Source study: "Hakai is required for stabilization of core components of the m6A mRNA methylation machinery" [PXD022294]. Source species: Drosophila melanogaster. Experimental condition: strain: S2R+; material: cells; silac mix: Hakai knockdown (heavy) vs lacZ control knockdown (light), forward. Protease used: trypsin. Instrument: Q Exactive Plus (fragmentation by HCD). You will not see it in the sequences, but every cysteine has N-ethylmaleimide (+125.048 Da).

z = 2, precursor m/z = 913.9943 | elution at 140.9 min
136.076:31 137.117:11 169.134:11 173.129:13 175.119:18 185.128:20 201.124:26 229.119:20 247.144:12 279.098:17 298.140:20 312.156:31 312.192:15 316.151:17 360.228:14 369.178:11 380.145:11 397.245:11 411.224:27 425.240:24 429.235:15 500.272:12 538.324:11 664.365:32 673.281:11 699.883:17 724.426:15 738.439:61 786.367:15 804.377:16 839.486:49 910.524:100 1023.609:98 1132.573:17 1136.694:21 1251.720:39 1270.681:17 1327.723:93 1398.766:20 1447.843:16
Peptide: DISIAPLDSSDQALILR
Est. probability: 0.90
Could also be: -
Formula: C79H135N21O28
Precursor mass error: -2.5 ppm
Explained intensity: 31%
Cleavages seen: 5 of 16
Measured neutral mass: 1825.974 Da
Peak labels: {"175.119": "y1", "201.124": "a2", "229.119": "b2", "298.140": "b3-18", "316.151": "b3", "411.224": "b4-18", "429.235": "b4", "500.272": "b5", "664.365": "y12^2", "699.883": "y13^2", "1327.723": "y12", "1398.766": "y13"}